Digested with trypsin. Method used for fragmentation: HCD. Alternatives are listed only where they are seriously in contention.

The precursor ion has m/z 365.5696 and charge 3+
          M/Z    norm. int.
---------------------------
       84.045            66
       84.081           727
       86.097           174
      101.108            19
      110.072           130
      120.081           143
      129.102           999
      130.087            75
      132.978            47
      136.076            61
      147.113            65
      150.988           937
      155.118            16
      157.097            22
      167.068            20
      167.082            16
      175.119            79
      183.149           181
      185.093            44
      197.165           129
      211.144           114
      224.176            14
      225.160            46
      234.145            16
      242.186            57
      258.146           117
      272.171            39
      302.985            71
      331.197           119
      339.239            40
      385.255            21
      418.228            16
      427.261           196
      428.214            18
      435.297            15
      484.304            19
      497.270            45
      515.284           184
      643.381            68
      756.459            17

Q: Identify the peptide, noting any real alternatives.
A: KIPLKPSPSK
Certainty: very high

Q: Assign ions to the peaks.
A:
- y1, 147.11
- y2, 234.15
- y3, 331.20
- y4, 418.23
- y5, 515.28
- y5++, 258.15
- y6, 643.38
- y7, 756.46
- y8++, 427.26
- b2, 242.19
- b3, 339.24
- y1-H2O, 129.10
- y1-NH3, 130.09
- y3-H2O++, 157.10
- y5-H2O, 497.27
- b2-H2O, 224.18
- b2-NH3, 225.16
- b4-NH3, 435.30
- a1, 101.11
- imm. K-NH3, 84.08
- imm. L/I, 86.10

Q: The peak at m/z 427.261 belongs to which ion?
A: The ion observed at m/z 427.261 is y8++. It represents the last 8 residues (PLKPSPSK), charge 2+.

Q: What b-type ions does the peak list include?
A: b2 and b3.